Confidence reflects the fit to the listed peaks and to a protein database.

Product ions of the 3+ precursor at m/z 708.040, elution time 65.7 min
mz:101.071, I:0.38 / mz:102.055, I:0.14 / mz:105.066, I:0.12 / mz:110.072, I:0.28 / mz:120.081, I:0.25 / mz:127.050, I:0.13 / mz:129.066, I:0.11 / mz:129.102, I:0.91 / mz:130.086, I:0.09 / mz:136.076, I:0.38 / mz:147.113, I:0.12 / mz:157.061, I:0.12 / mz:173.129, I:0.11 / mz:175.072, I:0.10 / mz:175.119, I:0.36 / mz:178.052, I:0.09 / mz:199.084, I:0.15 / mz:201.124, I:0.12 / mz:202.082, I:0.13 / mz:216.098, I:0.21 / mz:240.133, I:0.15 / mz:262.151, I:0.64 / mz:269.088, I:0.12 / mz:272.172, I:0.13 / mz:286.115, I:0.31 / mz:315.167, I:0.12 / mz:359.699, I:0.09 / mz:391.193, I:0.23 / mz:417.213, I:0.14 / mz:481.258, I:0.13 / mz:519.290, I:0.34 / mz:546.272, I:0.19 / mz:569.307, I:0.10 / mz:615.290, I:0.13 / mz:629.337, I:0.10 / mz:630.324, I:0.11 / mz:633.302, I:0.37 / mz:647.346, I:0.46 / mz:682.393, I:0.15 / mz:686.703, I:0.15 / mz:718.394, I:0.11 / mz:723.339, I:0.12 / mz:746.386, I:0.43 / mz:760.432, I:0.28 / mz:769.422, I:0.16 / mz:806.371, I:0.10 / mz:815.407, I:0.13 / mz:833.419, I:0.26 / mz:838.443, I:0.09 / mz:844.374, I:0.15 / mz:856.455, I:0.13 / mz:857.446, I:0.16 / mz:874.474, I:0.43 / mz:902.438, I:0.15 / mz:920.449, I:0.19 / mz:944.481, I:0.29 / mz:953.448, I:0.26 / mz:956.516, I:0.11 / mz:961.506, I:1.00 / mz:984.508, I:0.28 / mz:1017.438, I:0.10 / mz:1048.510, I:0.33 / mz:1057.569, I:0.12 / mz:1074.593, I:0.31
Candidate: M[+15.9949]RIESLSSQLSNLQKESR (prob. 90%)
Modifications: oxidation on M1 | Formula: C86H152N28O32S | Calculated mass: 2121.0848 Da | Bonds covered: 14 of 17 | From protein: Lamin-B1 (LMNB1, P20700) | Taxon: Homo sapiens | Measured neutral mass: 2121.098 Da
Fragment matches:
175.119,y1
262.151,y2
391.193,y3
519.290,y4
647.346,y5
760.432,y6
874.474,y7
961.506,y8
481.258,y8(2+)
1074.593,y9
546.272,b4
633.302,b5
746.386,b6
833.419,b7
417.213,b7(2+)
920.449,b8
1048.510,b9
629.337,y5-H2O
630.324,y5-NH3
856.455,y7-H2O
857.446,y7-NH3
944.481,y8-NH3
1057.569,y9-NH3
569.307,b5-CH4SO
615.290,b5-H2O
769.422,b7-CH4SO
815.407,b7-H2O
902.438,b8-H2O
984.508,b9-CH4SO
718.394,a6
686.703,parent-CH4SO(3+)
157.061,int. SS-H2O
173.129,int. SL-CO
175.072,int. SS
201.124,int. SL
202.082,int. SN
216.098,int. SQ
315.167,int. LSN
101.071,imm Q
102.055,imm E

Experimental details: In terms of species, the sample is from Homo sapiens. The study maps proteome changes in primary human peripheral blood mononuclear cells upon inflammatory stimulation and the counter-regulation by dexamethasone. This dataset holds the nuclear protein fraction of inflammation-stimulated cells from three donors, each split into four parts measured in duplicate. Recorded for this sample: material: peripheral blood mononuclear cells; treatment: inflammatory stimulation; extract: nuclear proteins; method: Q Exactive LC-MS/MS. enzyme=trypsin. For these spectra the fragmentation method was HCD.